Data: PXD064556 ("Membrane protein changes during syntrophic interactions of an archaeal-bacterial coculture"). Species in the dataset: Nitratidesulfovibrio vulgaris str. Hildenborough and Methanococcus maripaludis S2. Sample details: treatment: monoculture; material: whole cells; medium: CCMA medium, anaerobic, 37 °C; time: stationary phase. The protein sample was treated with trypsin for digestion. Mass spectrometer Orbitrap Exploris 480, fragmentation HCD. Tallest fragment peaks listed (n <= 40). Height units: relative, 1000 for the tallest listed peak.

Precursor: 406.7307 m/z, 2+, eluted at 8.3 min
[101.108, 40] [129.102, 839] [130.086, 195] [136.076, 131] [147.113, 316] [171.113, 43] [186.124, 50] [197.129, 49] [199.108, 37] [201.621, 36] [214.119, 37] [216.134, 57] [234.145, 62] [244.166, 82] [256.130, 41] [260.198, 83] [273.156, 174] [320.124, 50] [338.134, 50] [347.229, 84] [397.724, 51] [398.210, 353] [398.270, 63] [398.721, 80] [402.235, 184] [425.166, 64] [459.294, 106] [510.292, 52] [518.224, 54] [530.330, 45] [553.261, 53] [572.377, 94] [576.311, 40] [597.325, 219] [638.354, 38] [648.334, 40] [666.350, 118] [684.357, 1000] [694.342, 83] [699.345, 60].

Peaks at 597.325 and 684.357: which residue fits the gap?
They sit 87.032 apart, and that matches serine (S) (residue mass 87.032).

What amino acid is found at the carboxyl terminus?
Residue: lysine (K).

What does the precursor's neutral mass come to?
811.447 Da, from (m/z − 1.00728) × 2.

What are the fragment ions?
- 147.113: y1+ +K
- 260.198: y2+ +L
- 347.229: y3+ +S
- 510.292: y4+ +Y
- 597.325: y5+ +S
- 684.357: y6+ +S
- 216.134: b2+ +KS
- 553.261: b5+ +SYS
- 666.350: b6+ +L
- 129.102: y1-H2O+
- 130.086: y1-NH3+
- 199.108: b2-NH3+
- 648.334: b6-H2O+
- 101.108: a1+
- 638.354: a6+
- 397.724: prec-H2O++
- 320.124: internal SSY-H2O
- 338.134: internal SSY
- 425.166: internal SSYS
- 136.076: immonium Y

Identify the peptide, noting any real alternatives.
  KSSYSLK (high, 99%)

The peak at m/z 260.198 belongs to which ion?
m/z 260.198 represents y2+, namely the last 2 residues (LK), charge 1+.

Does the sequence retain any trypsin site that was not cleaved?
After K1; 1 in total.

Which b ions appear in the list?
b2, b5 and b6.

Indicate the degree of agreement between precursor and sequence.
Referenced to the computed m/z of 406.7293, the error is +3.5 ppm.